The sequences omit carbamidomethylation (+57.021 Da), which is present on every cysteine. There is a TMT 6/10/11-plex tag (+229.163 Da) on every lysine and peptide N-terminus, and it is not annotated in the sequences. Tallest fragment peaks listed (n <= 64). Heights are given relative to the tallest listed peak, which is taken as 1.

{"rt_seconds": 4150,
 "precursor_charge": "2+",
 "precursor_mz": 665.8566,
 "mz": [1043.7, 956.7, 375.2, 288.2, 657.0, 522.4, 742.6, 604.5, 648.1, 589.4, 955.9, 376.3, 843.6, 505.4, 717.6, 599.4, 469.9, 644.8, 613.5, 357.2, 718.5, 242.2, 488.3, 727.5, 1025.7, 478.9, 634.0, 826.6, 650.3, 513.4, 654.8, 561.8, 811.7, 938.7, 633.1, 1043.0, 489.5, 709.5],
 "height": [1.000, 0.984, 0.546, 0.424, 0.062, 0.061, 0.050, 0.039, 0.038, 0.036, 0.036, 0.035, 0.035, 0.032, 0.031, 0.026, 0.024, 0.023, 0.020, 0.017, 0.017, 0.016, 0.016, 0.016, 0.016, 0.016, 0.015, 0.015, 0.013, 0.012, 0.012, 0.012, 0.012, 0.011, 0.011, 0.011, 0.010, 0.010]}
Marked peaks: 288.2 -> y3 | 375.2 -> y4 | 376.3 -> y4+i | 589.4 -> y6 | 657.0 -> parent-H2O²⁺ | 742.6 -> b5 | 843.6 -> b6 | 956.7 -> b7 | 1043.7 -> b8
Rank 1: GVQVETISPGD
Reliability: 0.99
Molecular formula: C54[13C]4H96N13[15N]O21; Calculated mass: 1329.6979 Da; Precursor error: +0.6 ppm; Matched intensity: 84%; Cleavages seen: 4 of 10; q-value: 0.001; Protein: Peptidyl-prolyl cis-trans isomerase FKBP1A (FKBP1A, P62942); Residues: 2-12; Species: Homo sapiens; Observed mass: 1329.699 Da; Termini: one end was not made by the enzyme; Residues whose order the peaks leave open: G1-E5, P9-D11

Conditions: Organism(s): Homo sapiens. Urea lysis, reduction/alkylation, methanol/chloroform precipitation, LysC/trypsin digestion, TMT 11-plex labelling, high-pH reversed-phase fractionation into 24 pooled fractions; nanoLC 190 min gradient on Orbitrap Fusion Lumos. Conditions of this sample: run type: fraction series; strain: Jurkat; material: cells; health: T-cell acute lymphoblastic leukemia cell line; time: 4 hours; tmt channels: vehicle (DMSO) x3, ALV1 1 µM, ALV2 1 µM; fraction: 15. Protease for the digest: trypsin. The peptide ions were fragmented by CID; the mass spectrometer was Orbitrap Fusion Lumos. Fragment tolerance: 0.5 m/z.